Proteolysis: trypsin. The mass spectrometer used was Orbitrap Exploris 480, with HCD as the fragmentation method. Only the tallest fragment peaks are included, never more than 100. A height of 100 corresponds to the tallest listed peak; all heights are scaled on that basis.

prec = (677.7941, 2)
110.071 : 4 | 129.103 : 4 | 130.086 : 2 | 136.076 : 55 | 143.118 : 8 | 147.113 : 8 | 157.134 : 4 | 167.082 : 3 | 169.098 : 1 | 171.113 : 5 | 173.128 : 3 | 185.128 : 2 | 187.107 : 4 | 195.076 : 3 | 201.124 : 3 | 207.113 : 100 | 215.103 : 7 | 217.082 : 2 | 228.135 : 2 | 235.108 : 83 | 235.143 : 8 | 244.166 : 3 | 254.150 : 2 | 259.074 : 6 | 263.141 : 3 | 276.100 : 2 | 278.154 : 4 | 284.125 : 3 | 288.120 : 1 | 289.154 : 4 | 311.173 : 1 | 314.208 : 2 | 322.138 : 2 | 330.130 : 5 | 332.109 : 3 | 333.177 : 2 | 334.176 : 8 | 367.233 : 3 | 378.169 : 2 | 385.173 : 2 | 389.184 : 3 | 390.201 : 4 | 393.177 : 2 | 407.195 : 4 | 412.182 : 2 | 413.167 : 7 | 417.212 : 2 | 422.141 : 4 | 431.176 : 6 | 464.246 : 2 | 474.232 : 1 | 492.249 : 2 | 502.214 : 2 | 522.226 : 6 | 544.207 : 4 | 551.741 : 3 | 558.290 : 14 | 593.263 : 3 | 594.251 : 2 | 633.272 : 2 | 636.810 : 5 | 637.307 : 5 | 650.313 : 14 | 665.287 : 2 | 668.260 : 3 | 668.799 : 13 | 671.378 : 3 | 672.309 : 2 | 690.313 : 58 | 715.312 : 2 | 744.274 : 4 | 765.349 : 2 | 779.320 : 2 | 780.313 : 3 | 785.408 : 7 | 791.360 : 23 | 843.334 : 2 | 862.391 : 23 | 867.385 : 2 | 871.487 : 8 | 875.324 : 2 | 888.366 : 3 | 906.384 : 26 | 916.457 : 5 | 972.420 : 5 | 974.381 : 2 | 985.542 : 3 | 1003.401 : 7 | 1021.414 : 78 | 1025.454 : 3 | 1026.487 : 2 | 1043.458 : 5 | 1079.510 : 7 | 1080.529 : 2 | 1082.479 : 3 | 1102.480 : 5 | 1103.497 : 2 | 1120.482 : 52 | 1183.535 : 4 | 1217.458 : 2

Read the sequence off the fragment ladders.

Converting the precursor at m/z 677.7941 (2+) to neutral mass gives 1353.574 Da.

The y-ion series, read from the C-terminus, with a start of 19.018 (water plus a proton):
y1 147.113: +128.095 = K
y2 278.154: +131.041 = M
y3 407.195: +129.041 = E
y4 522.226: +115.031 = D
y5 593.263: +71.037 = A
y6 690.313: +97.050 = P
y7 791.360: +101.047 = T
y8 906.384: +115.024 = D
y9 1021.414: +115.030 = D
y10 1120.482: +99.068 = V
Spacing between the final y ion and MH+: 234.10 = perhaps A + Y, or F + S, or H + P (order unknown)

b series, read from the N-terminus, beginning at a proton (1.007):
b2 235.108: +234.101 = perhaps A + Y, or F + S, or H + P (order unknown)
b3 334.176: +99.068 = V

The steps fix [234.101 Da]VDDTPADEMK, where a mass stands for residues that they leave open.

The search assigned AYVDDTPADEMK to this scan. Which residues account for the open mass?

234.101 = AY (calculated 234.100)
Peptide mass: 1353.576 Da (calculated).

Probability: 99%
Interpreted peaks: {"129.10": "y1-H2O", "130.09": "y1-NH3", "136.08": "immonium Y", "147.11": "y1", "169.10": "int(PA)", "187.11": "int(VD-CO)", "207.11": "a2", "215.10": "int(VD)", "217.08": "int(DT)", "235.11": "b2", "235.14": "int(YV-CO)", "263.14": "int(YV)", "278.15": "y2", "284.13": "int(PAD)", "330.13": "int(VDD)", "332.11": "int(DDT)", "334.18": "b3", "378.17": "int(YVD)", "385.17": "int(DTPA)", "389.18": "y3-H2O", "407.20": "y3", "413.17": "int(PADE)", "431.18": "int(VDDT)", "522.23": "y4", "544.21": "int(PADEM)", "551.74": "y10-H2O(2+)", "593.26": "y5", "633.27": "y11-H2O(2+)", "690.31": "y6", "791.36": "y7", "906.38": "y8", "1003.40": "y9-H2O", "1021.41": "y9", "1102.48": "y10-H2O", "1120.48": "y10"}